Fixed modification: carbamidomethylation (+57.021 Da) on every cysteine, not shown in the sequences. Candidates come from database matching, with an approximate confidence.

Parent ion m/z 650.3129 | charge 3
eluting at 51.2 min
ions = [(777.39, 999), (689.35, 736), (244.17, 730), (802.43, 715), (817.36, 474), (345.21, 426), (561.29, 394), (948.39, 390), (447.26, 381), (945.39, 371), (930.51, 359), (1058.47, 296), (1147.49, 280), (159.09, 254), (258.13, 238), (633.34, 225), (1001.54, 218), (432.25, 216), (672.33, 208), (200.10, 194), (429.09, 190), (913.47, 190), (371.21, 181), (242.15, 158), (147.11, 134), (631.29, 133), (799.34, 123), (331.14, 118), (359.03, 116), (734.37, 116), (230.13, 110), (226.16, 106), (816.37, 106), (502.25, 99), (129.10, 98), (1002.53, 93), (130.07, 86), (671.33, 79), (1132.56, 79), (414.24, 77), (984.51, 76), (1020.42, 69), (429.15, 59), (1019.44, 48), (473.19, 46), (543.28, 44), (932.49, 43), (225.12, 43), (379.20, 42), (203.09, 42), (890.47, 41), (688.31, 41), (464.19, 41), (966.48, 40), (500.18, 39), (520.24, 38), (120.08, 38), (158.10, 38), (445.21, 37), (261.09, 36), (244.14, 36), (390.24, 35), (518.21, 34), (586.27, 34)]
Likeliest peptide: WALMEGQ(+0.98)MAQLQESTPK
Estimated confidence: 0.98
PTMs: deamidation on Q7
Precursor mass error: +5.0 ppm
Intensity explained: 65%
Protein match: Protein FAM234B (FAM234B, A2RU67)
Position in protein: 584-600
Observed mass: 1947.917 Da
Peak labels: [(147.11, "y1+"), (244.17, "y2+"), (345.21, "y3+"), (432.25, "y4+"), (561.29, "y5+"), (689.35, "y6+"), (802.43, "y7+"), (1001.54, "y9+"), (1132.56, "y10+"), (258.13, "b2+"), (371.21, "b3+"), (502.25, "b4+"), (631.29, "b5+"), (688.31, "b6+"), (817.36, "b7+"), (948.39, "b8+"), (1019.44, "b9+"), (1147.49, "b10+"), (129.10, "y1-H2O+"), (226.16, "y2-H2O+"), (414.24, "y4-H2O+"), (543.28, "y5-H2O+"), (671.33, "y6-H2O+"), (672.33, "y6-NH3+"), (913.47, "y8-NH3+"), (984.51, "y9-NH3+"), (799.34, "b7-H2O+"), (230.13, "a2+"), (200.10, "AQ internal"), (203.09, "MA internal"), (242.15, "QL internal"), (261.09, "ME internal"), (331.14, "MAQ internal"), (445.21, "ALME internal"), (159.09, "imm. W")]

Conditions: The sample was taken from Homo sapiens. Protease used: trypsin. Fragmented by HCD.